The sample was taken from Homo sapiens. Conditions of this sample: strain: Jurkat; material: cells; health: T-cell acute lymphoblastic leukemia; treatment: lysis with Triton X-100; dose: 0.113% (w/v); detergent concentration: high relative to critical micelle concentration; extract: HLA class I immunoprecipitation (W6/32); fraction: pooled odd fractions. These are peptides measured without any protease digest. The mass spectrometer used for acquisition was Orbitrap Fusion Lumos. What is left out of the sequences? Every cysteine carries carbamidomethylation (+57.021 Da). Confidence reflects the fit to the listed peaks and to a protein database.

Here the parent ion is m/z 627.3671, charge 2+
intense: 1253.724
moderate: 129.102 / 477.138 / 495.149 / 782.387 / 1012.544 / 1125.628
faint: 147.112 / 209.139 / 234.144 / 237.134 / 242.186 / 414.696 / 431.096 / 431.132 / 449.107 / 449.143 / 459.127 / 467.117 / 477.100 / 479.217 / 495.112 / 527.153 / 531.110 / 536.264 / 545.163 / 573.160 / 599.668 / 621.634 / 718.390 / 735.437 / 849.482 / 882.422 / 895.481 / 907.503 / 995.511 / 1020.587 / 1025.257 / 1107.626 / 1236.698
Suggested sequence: KIYNGLFAISK
Confidence: 0.99
Elemental formula: C60H96N14O15; Monoisotopic mass: 1252.7180 Da; Intensity explained: 61%; Bond coverage: 7 of 10; Source protein: Kinesin-like protein KIF14 (KIF14, Q15058); Location: 1273-1283; Protein's organism: Homo sapiens; Measured neutral mass: 1252.720 Da; Residues whose order the peaks leave open: G5-A8
Assigned peaks:
mz,ion
1253.724,parent
1012.544,y9
129.102,y1-H2O
1125.628,y10
234.144,y2
907.503,b8
1020.587,b9
995.511,y9-NH3
735.437,y7
147.112,y1
242.186,b2
849.482,y8
1107.626,b10